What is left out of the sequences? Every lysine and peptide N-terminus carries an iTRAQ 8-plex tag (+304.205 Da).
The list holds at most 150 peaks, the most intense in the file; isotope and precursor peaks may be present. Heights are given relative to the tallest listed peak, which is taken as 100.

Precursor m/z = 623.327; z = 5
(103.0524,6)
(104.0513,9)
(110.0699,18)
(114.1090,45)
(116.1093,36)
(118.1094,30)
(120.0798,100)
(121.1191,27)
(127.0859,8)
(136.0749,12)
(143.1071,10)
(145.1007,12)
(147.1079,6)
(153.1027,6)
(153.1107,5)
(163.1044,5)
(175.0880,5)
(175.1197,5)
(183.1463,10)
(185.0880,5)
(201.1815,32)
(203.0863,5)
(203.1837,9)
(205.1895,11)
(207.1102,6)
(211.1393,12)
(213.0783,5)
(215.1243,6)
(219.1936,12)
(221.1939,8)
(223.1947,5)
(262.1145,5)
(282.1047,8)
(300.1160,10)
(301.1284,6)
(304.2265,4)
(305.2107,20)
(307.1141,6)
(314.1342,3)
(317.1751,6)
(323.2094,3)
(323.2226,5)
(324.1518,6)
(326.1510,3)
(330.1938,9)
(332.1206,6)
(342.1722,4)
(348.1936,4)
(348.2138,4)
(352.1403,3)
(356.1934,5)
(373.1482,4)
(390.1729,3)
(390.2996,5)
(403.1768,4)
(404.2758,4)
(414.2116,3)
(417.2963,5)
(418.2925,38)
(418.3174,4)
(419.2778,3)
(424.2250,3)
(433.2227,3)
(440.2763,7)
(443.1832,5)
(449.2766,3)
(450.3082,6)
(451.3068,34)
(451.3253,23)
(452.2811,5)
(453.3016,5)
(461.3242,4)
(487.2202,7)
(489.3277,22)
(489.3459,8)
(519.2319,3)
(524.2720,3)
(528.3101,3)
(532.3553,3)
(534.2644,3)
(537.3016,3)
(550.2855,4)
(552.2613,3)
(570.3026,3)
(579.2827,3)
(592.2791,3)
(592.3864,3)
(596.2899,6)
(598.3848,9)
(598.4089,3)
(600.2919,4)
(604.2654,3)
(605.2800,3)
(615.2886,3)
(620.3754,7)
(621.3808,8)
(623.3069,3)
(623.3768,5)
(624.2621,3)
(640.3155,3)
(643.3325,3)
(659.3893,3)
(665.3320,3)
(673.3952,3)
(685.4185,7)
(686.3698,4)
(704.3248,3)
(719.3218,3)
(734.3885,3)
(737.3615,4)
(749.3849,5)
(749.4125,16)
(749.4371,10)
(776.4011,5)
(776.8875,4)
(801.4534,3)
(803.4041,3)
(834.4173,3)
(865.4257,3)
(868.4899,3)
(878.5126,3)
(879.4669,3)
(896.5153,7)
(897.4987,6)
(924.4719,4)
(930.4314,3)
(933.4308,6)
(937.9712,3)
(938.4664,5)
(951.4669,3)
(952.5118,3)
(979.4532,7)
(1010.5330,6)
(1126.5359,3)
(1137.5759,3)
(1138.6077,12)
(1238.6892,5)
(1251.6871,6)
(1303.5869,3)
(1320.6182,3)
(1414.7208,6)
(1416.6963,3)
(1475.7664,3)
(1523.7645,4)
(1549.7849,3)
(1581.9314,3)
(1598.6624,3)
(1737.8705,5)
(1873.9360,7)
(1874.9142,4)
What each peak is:
  451.3253 y1+
  598.3848 y2+
  685.4185 y3+
  897.4987 y5+
  1238.6892 y8+
  418.2925 b1+
  489.3277 b2+
  620.3754 b3+
  749.4125 b4+
  1010.5330 b6+
  1138.6077 b7+
  1251.6871 b8+
  1414.7208 b9+
  776.4011 b10++
  1737.8705 b11+
  1874.9142 b12+
  937.9712 b12++
  390.2996 a1+
  592.3864 a3+
  356.1934 int NQL
  414.2116 int LYH
  600.2919 int LYHW
  104.0513 imm(M)
  110.0699 imm(H)
  136.0749 imm(Y)
  305.2107 whole tag
  114.1090 reporter
  116.1093 reporter
  118.1094 reporter
  121.1191 reporter
  938.4664 b12++ isotope
Match: IAMEFNQLYHWHPLMPDSFK - almost certain, 99%
PTMs: only the fixed ones; Calculated monoisotopic mass: 3111.5924 Da; Share of listed intensity explained: 36%; Bond coverage: 15 of 19; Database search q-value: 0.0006; Protein's organism: Felis catus; Observed mass: 3111.599 Da

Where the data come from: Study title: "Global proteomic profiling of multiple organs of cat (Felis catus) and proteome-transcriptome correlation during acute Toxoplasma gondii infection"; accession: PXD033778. Origin (species): Felis catus. Recorded for this sample: time: 7 days post-infection. The peptides come from proteins digested with trypsin. Instrument: TripleTOF 5600.